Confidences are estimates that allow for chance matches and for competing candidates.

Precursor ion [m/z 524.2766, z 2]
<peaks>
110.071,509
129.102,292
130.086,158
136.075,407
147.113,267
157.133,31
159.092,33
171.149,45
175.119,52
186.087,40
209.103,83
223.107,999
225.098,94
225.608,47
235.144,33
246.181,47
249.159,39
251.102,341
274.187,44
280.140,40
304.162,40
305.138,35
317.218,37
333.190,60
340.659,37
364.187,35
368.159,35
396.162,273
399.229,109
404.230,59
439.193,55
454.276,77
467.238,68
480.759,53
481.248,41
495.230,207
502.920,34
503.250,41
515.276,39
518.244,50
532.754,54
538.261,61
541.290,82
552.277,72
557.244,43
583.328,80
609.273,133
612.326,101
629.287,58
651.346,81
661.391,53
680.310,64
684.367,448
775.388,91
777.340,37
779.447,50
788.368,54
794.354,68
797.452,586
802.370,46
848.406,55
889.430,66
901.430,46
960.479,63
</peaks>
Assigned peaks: 147.113 = y1 +K | 246.181 = y2 +V | 317.218 = y3 +A | 454.276 = y4 +H | 684.367 = y6 +TE | 797.452 = y7 +L | 399.229 = y7++ | 480.759 = y8++ +Y | 251.102 = b2 +SY | 364.187 = b3 +L | 802.370 = b7 | 129.102 = y1-H2O | 130.086 = y1-NH3 | 779.447 = y7-H2O | 223.107 = a2 | 515.276 = precursor-H2O++ | 209.103 = int(HA) | 368.159 = int(TEH) | 439.193 = int(TEHA) | 110.071 = H immonium | 136.075 = Y immonium
Interpretation: SYLTEHAVK
How sure: confident
Elemental formula: C47H74N12O15 | Theoretical neutral mass: 1046.5397 Da | Mass error: -1.0 ppm | Share of listed intensity explained: 62% | Bond coverage: 7 of 8 | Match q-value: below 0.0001 | Neutral mass: 1046.539 Da
Likely co-fragmented peptide: HSGNVNANYAHAWK, 3+, precursor 523.58. Ions: 225.098 = b2 | 333.190 = y2 | 396.162 = b4 | 404.230 = y3 | 495.230 = b5 | 541.290 = y4 | 609.273 = b6 | 612.326 = y5 | 680.310 = b7 | 775.388 = y6 | 794.354 = b8 | 889.430 = y7

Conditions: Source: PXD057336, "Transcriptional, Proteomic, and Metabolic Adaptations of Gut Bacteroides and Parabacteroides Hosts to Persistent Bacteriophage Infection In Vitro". Proteins were digested with trypsin. Setup: Orbitrap Exploris 480, HCD.